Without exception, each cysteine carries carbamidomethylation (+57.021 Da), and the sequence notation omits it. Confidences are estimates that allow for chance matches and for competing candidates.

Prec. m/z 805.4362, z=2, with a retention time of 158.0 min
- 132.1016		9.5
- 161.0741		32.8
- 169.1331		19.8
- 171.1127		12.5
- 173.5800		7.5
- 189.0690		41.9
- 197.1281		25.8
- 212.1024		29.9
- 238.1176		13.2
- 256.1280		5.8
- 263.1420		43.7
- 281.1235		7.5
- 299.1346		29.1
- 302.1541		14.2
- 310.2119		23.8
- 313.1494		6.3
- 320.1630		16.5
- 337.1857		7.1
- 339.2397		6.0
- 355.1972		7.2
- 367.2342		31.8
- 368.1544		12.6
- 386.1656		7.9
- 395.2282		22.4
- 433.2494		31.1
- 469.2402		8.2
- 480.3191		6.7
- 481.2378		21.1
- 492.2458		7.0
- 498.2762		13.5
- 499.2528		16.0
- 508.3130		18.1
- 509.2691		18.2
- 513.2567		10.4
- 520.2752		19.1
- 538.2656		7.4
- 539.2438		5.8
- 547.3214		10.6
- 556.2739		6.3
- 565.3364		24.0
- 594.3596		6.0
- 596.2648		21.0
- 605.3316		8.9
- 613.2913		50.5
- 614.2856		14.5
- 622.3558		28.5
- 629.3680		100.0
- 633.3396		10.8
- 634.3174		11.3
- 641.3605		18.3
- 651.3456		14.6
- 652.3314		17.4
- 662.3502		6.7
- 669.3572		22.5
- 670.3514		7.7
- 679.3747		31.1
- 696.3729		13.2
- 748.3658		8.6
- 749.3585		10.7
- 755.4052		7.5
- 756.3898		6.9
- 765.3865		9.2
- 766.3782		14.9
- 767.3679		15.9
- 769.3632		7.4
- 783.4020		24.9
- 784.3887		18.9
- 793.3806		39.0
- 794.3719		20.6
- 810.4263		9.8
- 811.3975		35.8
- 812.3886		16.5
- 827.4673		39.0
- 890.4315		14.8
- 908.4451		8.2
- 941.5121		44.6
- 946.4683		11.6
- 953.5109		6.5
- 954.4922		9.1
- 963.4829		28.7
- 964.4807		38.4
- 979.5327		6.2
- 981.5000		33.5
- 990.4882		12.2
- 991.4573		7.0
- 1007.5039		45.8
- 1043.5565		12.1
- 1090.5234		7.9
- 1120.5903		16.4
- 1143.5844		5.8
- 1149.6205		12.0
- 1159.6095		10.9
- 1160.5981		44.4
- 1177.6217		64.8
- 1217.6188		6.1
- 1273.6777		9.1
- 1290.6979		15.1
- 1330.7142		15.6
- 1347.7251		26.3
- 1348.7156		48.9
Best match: GLPNSSINPTPVIGML
Match confidence: 95%
Modified residues: none
Elemental formula: C71H120N18O22S
Calculated monoisotopic mass: 1608.8545 Da
Error: +2.1 ppm
Explained intensity: 53%
Cleavages seen: 10 of 15
Neutral mass: 1608.858 Da
Termini: one end was not made by the enzyme
Order not shown by the fragments: G1-L2, P3-S5, P9-T10, P11-V12
Matched peaks: 629.3680 y6 | 1177.6217 b12 | 613.2913 internal-PNSSIN | 941.5121 y9 | 1160.5981 b12-NH3 | 263.1420 y2 | 827.4673 y8 | 964.4807 b10-NH3 | 981.5000 b10 | 367.2342 internal-PVIG | 433.2494 y4 | 299.1346 internal-PNS | 963.4829 b10-H2O | 1347.7251 b14 | 783.4020 b8 | 565.3364 internal-PTPVIG | 310.2119 internal-PVI | 669.3572 b7 | 395.2282 internal-PTPV | 641.3605 a7 | 508.3130 internal-PTPVI | 652.3314 b7-NH3 | 320.1630 y3 | 499.2528 internal-PNSSI | 1290.6979 b13 | 766.3782 b8-NH3 | 651.3456 b7-H2O | 302.1541 y3-H2O | 498.2762 internal-PVIGM | 171.1127 b2 | 1149.6205 a12 | 1159.6095 b12-H2O | 132.1016 y1 | 765.3865 b8-H2O | 1273.6777 b13-NH3 | 469.2402 b5 | 386.1656 internal-PNSS | 281.1235 internal-PNS-H2O | 755.4052 a8 | 538.2656 b6-H2O | 953.5109 a10 | 313.1494 internal-NPT | 556.2739 b6 | 539.2438 b6-NH3

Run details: The material is from Schaalia odontolytica. Conditions of this sample: material: cell wall; medium: brain heart infusion (BHI) broth; time: 24 h growth; extract: mutanolysin-released cell wall proteins. Proteins were digested with trypsin. Note that the instrument was Orbitrap Fusion.